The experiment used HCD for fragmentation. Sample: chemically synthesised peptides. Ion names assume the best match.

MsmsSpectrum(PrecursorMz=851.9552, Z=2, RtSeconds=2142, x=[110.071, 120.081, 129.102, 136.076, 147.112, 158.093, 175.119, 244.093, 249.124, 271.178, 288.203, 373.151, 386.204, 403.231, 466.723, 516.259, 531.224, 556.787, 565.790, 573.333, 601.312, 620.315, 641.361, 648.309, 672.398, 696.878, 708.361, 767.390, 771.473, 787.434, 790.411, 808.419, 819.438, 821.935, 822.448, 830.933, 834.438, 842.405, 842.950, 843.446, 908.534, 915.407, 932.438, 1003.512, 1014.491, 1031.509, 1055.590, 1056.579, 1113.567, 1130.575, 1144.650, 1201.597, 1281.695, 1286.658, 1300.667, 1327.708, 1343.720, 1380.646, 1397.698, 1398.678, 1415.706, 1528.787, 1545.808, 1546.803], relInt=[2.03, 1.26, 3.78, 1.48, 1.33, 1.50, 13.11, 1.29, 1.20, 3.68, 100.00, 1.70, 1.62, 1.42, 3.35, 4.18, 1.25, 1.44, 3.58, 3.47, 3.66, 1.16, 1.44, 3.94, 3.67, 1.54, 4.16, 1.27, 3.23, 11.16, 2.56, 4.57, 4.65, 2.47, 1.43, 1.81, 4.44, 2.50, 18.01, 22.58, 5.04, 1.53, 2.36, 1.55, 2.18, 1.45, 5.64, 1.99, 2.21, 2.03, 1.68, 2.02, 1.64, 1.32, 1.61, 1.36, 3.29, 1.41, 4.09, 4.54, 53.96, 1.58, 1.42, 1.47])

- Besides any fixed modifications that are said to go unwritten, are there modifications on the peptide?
  No, nothing to report.

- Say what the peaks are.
  175.12,y1
288.20,y2
403.23,y3
573.33,y5
672.40,y6
771.47,y7
908.53,y8
1055.59,y9
787.43,y13(2+)
648.31,b5
932.44,b7
466.72,b7(2+)
1031.51,b8
516.26,b8(2+)
1130.58,b9
565.79,b9(2+)
1201.60,b10
601.31,b10(2+)
1300.67,b11
1415.71,b12
708.36,b12(2+)
1528.79,b13
158.09,y1-NH3
271.18,y2-NH3
386.20,y3-NH3
1281.70,y11-NH3
641.36,y11-NH3(2+)
915.41,b7-NH3
1014.49,b8-NH3
556.79,b9-H2O(2+)
1397.70,b12-H2O
1398.68,b12-NH3
249.12,a2
620.32,a5
1003.51,a8
842.95,precursor-H2O(2+)
843.45,precursor-NH3(2+)
110.07,H immonium
120.08,F immonium

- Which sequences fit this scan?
  EFQSRFHVVAVDLR (99%)

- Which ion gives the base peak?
  The identity of the m/z 288.203 peak is y2: the last 2 residues (LR), charge 1+.